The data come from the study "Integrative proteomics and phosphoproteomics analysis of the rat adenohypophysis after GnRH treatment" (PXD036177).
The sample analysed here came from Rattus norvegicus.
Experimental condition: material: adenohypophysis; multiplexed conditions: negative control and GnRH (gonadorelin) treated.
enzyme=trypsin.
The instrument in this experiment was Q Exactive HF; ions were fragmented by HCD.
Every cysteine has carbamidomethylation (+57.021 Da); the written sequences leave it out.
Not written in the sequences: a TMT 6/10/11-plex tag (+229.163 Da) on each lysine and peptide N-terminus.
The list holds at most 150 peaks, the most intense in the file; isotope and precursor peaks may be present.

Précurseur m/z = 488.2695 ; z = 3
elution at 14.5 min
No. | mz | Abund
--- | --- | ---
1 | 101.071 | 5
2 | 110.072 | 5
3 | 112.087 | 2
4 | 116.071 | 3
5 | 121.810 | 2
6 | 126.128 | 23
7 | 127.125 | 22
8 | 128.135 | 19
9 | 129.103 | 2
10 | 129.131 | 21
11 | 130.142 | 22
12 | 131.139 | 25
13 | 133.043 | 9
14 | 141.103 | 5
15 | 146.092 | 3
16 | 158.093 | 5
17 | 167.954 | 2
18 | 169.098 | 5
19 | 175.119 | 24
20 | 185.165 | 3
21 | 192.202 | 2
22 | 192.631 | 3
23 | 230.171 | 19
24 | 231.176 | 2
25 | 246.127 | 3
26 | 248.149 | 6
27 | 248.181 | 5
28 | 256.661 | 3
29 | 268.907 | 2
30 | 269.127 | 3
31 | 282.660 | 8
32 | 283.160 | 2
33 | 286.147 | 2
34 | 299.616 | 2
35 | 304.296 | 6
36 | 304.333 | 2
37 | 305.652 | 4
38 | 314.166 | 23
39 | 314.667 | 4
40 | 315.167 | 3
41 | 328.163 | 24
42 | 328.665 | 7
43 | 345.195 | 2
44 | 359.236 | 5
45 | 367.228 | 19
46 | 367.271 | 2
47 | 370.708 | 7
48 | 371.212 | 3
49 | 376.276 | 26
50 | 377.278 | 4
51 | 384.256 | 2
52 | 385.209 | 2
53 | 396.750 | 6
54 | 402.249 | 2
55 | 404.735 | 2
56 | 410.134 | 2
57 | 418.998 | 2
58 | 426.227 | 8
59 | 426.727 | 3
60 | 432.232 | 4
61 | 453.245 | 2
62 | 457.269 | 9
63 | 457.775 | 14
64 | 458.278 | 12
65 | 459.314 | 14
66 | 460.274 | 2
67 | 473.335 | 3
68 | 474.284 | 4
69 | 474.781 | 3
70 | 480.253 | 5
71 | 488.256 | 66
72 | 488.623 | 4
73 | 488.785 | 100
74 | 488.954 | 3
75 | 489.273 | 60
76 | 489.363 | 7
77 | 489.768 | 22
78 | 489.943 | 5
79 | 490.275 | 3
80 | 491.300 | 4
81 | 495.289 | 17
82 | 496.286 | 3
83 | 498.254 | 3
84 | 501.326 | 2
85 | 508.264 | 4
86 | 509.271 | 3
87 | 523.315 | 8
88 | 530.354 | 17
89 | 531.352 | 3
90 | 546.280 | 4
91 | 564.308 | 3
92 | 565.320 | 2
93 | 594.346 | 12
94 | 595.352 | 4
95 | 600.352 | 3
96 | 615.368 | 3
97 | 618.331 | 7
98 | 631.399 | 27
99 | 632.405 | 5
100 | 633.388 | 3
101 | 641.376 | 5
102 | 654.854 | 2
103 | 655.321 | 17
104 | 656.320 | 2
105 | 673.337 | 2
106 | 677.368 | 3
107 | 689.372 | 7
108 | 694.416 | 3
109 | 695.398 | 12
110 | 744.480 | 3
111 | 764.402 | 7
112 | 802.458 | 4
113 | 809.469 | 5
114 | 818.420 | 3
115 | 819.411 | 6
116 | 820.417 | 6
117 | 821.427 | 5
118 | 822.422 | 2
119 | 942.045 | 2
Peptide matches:
1. HQCITAM[Oxidation]K 0.99
Modifications: oxidation on M7 | Elemental formula: C56[13C]8H109N15[15N]2O17S2 | Bond coverage: 7 of 7 | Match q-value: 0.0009 | Protein match: Nuclear pore complex protein Nup98-Nup96 (Nup98, P49793) | Location: 186-193 | Residues whose order the peaks leave open: none
Assigned peaks: Q immonium 101.07, H immonium 110.07, reporter ion 126.13, reporter ion 127.13, reporter ion 128.14, reporter ion 129.13, reporter ion 130.14, reporter ion 131.14, C(cam) immonium 133.04, whole tag 230.17, whole tag M+1 231.18, b2²⁺ 248.15, b3²⁺ 328.16, b3²⁺ M+1 328.67, b1 367.23, y1 376.28, y1 M+1 377.28, b5-H2O²⁺ 426.23, b5-H2O²⁺ M+1 426.73, y2-CH4SO 459.31, b2 495.29, y2 523.32, y3-CH4SO 530.35, y3-CH4SO M+1 531.35, y3 594.35, y3 M+1 595.35, y4-CH4SO 631.40, y4-CH4SO M+1 632.41, b3 655.32, b3 M+1 656.32, y4 695.40, y5-CH4SO 744.48